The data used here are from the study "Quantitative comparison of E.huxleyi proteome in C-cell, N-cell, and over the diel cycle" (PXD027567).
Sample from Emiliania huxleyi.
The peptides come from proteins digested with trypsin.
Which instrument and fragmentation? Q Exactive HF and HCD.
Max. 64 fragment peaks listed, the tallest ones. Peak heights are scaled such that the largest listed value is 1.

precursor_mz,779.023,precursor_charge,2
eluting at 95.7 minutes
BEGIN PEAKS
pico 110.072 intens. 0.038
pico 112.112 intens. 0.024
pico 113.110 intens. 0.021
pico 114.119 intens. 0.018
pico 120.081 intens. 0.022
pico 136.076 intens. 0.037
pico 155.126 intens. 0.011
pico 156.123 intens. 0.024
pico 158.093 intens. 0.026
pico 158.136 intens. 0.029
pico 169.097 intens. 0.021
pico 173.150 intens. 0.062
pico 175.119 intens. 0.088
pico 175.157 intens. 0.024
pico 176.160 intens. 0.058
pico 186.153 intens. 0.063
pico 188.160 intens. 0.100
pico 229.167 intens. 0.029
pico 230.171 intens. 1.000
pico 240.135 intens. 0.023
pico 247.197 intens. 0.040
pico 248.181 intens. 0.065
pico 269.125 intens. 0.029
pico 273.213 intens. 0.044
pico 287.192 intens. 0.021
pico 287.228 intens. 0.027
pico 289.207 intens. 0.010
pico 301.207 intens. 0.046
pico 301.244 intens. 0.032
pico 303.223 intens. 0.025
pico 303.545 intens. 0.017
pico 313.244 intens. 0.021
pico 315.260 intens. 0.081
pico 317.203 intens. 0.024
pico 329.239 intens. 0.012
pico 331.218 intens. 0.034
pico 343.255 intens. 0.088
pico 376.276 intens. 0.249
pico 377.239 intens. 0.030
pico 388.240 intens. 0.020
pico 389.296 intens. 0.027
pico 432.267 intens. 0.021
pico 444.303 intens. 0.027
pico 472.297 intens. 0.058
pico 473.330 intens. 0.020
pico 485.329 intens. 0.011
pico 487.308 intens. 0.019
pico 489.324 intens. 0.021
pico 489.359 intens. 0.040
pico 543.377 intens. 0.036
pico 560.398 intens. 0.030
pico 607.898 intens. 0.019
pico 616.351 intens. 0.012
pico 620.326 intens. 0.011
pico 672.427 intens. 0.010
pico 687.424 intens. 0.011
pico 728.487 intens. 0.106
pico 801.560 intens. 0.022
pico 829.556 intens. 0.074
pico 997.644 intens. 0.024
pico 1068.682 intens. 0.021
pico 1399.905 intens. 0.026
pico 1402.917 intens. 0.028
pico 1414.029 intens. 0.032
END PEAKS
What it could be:
#1 [+229.1629]-IEK[+229.1629]PAALK[+229.1629] (firm)
PTMs: a TMT 6/10/11-plex tag on the N-terminus, a TMT 6/10/11-plex tag on K3 and a TMT 6/10/11-plex tag on K8 | Intensity explained: 57% | Bond coverage: 6 of 7 | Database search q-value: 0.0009 | Protein's organism: Emiliania huxleyi | Observed mass: 1556.031 Da | Residues whose order the peaks leave open: P4-A5
Matched peaks: 230.171 whole tag, 240.135 int(PAA), 315.260 a1, 343.255 b1, 376.276 y1, 444.303 a2, 472.297 b2, 489.359 y2, 543.377 y6++, 560.398 y3, 607.898 y7++, 728.487 y5, 801.560 a3, 829.556 b3, 997.644 b5, 1068.682 b6